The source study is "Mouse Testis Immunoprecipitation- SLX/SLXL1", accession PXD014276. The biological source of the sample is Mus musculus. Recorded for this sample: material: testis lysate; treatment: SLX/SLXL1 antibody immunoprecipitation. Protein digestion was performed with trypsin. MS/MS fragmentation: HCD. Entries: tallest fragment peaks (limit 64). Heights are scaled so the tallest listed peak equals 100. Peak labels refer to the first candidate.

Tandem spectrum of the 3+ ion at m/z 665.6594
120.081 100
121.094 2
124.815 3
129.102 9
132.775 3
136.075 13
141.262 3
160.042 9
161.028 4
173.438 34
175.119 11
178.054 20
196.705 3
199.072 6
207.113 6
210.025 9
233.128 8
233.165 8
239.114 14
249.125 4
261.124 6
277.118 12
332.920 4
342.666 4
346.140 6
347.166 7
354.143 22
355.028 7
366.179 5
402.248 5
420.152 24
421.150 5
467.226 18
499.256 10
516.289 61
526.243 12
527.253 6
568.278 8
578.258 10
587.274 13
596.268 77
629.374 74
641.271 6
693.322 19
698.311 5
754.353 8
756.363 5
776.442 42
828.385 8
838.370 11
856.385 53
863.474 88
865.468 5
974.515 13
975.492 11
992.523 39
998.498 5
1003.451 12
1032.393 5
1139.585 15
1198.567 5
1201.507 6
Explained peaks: 175.119 [y_1 +R], 402.248 [y_3 +NL], 516.289 [y_4 +N], 629.374 [y_5 +I], 776.442 [y_6 +F], 863.474 [y_7 +S], 992.523 [y_8 +E], 1139.585 [y_9 +F], 239.114 [b_2 +TH], 974.515 [y_8-18], 975.492 [y_8-17], 756.363 [y_12-17(2+)], 578.258 [b_5-17], 838.370 [b_7-17], 1201.507 [b_10-17], 233.128 [internal-PY-28], 249.125 [internal-FE-28], 261.124 [internal-PY], 277.118 [internal-FE], 120.081 [imm F], 136.075 [imm Y]
Peptide: THNLEPYFESFINNLR at M+1 [strong, 90%]
Formula: C91H132N24O27
Order taken from the database: T1-H2, N3-Y7, N14-L15